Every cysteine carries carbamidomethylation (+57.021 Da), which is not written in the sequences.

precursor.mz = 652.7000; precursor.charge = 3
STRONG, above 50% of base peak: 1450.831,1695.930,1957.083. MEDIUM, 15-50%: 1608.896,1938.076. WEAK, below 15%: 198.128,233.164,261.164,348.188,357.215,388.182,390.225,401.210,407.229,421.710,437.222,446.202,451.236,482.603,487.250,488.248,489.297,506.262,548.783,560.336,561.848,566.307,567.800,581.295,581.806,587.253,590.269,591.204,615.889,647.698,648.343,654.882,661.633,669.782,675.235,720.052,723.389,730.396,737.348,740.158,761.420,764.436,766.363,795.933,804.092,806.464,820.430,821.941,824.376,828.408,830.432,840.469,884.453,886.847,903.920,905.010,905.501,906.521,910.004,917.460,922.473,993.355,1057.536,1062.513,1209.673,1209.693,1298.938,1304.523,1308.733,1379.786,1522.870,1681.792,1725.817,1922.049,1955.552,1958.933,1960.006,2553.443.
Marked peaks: 233.164 (a2), 261.164 (b2), 348.188 (b3), 488.248 (b5-H2O), 506.262 (b5), 648.343 (b7), 654.882 (y11^2), 795.933 (y15-H2O^2), 905.010 (y17^2), 905.501 (b17^2), 1209.693 (y10), 1308.733 (y11), 1379.786 (y12), 1450.831 (y13), 1608.896 (y15), 1695.930 (y16)
Best match: FLSSAAAVSK[hydroxyisobutyryl]EHPVVISK (prob. 0.30) or FLSSAAAVSKEHPVVISK[hydroxyisobutyryl] (prob. 0.05)
The site of the modification is ambiguous.
Precursor neutral mass: 1955.078 Da

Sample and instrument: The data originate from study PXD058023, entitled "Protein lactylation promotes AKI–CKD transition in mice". This one is from Mus musculus. Conditions of this sample: material: kidney. The sample was digested using trypsin. Acquired on timsTOF Pro. Peaks come from MaxQuant's processed lists, in which most multiply charged fragments are given as 1+.